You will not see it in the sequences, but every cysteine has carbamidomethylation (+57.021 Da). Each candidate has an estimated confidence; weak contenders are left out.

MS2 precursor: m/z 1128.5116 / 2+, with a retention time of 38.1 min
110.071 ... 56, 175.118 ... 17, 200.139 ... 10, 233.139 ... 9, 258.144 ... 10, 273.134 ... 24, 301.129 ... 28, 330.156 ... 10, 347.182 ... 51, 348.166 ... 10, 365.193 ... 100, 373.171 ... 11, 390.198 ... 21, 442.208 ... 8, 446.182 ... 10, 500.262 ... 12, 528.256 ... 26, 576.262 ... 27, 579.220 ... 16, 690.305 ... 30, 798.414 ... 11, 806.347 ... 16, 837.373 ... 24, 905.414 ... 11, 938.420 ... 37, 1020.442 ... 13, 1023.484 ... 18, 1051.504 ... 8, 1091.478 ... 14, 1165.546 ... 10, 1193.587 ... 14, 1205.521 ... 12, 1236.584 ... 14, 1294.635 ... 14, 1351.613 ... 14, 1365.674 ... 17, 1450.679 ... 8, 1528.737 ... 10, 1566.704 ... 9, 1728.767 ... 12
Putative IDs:
1) NLHYYDVDANITFNGENEK (0.99)
Chemical formula: C99H142N26O35 | Calculated monoisotopic mass: 2255.0131 Da | Precursor mass error: -2.0 ppm | Explained intensity: 81% | Bond coverage: 12 of 18 | Neutral mass: 2255.009 Da | Stretches of unproven order: N1-H3, Y5-D6, G15-E16, N17-K19
Labelled peaks:
- b3, 365.193
- imm(H), 110.071
- b3-H2O, 347.182
- y8, 938.420
- y6, 690.305
- internal HY, 301.129
- y5, 576.262
- b4, 528.256
- y7, 837.373
- internal HY-CO, 273.134
- y3, 390.198
- b6, 806.347
- internal HYYD, 579.220
- y11, 1236.584
- y12, 1351.613
- b9, 1091.478
- b8, 1020.442
- y15, 1728.767
- a4, 500.262
- b10, 1205.521
- y3-NH3, 373.171
- b7, 905.414
- b3-NH3, 348.166
- y2-H2O, 258.144
- y10, 1165.546
- a2, 200.139
- y9, 1051.504
- y13, 1450.679

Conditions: The specimen is from Prevotella intermedia ATCC 25611 = DSM 20706. Recorded for this sample: strain: ATCC 25611; medium: brain-heart infusion and tryptic soy broth with hemin, vitamin K and cysteine; time: 24 h growth. Protease: trypsin. Instrument | Orbitrap Fusion Lumos.